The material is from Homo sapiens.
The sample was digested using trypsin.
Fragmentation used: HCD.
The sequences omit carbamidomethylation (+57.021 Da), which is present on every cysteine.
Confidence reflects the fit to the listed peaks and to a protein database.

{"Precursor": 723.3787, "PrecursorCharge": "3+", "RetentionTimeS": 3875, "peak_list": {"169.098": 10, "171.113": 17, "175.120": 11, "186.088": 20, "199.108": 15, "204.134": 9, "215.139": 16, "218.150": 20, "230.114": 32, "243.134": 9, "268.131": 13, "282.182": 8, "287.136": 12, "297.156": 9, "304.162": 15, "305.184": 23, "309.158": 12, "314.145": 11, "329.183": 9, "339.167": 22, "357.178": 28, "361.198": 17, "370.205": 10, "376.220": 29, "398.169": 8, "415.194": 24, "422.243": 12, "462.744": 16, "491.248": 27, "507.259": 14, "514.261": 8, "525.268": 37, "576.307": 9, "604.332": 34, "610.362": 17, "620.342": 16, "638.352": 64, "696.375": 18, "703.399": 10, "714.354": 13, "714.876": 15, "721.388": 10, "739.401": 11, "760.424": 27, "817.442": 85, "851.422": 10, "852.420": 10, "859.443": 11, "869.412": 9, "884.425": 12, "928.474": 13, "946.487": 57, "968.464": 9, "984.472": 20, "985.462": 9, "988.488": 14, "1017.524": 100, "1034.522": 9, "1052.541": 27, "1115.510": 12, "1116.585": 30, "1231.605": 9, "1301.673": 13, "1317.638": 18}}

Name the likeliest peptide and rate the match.
PTSAPAITQGQVAEGGVLDASAK
P(correct): 99%

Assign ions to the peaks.
* 169.098 = int AP
* 171.113 = a2+
* 186.088 = int QG
* 199.108 = b2+
* 215.139 = int IT
* 218.150 = y2+
* 230.114 = int TQ
* 268.131 = b3-H2O+
* 282.182 = int PAI
* 287.136 = int TQG
* 305.184 = y3+
* 314.145 = int QGQ
* 329.183 = a4+
* 339.167 = b4-H2O+
* 357.178 = b4+
* 376.220 = y4+
* 415.194 = int TQGQ
* 491.248 = y5+
* 507.259 = b6-H2O+
* 525.268 = b6+
* 604.332 = y6+
* 610.362 = a7+
* 620.342 = b7-H2O+
* 638.352 = b7+
* 703.399 = y7+
* 721.388 = b8-H2O+
* 739.401 = b8+
* 760.424 = y8+
* 817.442 = y9+
* 928.474 = y10-H2O+
* 946.487 = y10+
* 1017.524 = y11+
* 1034.522 = b11-H2O+
* 1052.541 = b11+
* 1116.585 = y12+
* 1301.673 = y14+

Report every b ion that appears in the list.
b2, b4, b6, b7, b8 and b11.